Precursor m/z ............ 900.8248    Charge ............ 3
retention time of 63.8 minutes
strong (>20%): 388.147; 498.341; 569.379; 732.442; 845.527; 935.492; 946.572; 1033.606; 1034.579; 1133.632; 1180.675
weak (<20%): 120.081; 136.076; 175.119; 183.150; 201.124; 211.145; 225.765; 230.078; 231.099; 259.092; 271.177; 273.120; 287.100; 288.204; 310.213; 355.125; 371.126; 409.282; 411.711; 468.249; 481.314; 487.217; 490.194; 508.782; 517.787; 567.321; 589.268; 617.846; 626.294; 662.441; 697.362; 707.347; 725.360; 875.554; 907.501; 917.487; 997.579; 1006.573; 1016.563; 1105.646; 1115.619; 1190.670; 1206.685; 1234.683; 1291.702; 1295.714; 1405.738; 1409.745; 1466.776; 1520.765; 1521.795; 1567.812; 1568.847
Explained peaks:
175.119 → y1 +R
288.204 → y2 +I
498.341 → y4 +PL
569.379 → y5 +A
732.442 → y6 +Y
845.527 → y7 +L
946.572 → y8 +T
1033.606 → y9 +S
1180.675 → y10 +F
1295.714 → y11 +D
1409.745 → y12 +N
1466.776 → y13 +G
1567.812 → y14 +T
259.092 → b2 +EE
626.294 → b5 +NPR
725.360 → b6 +V
411.711 → b7++ +P
935.492 → b8 +I
468.249 → b8++
517.787 → b9++ +V
1133.632 → b10 +V
567.321 → b10++
1234.683 → b11 +T
617.846 → b11++
1291.702 → b12 +G
1405.738 → b13 +N
1520.765 → b14 +D
271.177 → y2-NH3
481.314 → y4-NH3
355.125 → b3-H2O
707.347 → b6-H2O
917.487 → b8-H2O
1016.563 → b9-H2O
508.782 → b9-H2O++
1115.619 → b10-H2O
231.099 → a2
697.362 → a6
907.501 → a8
1105.646 → a10
1206.685 → a11
183.150 → internal PI-CO
201.124 → internal VT
211.145 → internal PI
230.078 → internal ND
273.120 → internal TGN
287.100 → internal GND
310.213 → internal VPI
388.147 → internal TGND
409.282 → internal VPIV
662.441 → internal PRVPIV
120.081 → imm. F
136.076 → imm. Y
Interpretation: EENPRVPIVVTGNDFSTLYAPLIR
How sure: 0.90
Could also be: none found
PTMs: none
Elemental formula: C122H194N32O37
Theoretical neutral mass: 2699.4283 Da
Precursor error: +9.0 ppm
Share of listed intensity explained: 83%
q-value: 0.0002

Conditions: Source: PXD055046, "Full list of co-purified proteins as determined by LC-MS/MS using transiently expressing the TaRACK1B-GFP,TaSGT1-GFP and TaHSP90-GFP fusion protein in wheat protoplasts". This sample is of Triticum aestivum origin. The sample: material: protoplasts; genotype: transient expression of TaSGT1-GFP; treatment: bait TaSGT1-GFP; time: 16 h after transfection; extract: immunoprecipitation eluate. Digest: trypsin. Fragmentation | HCD.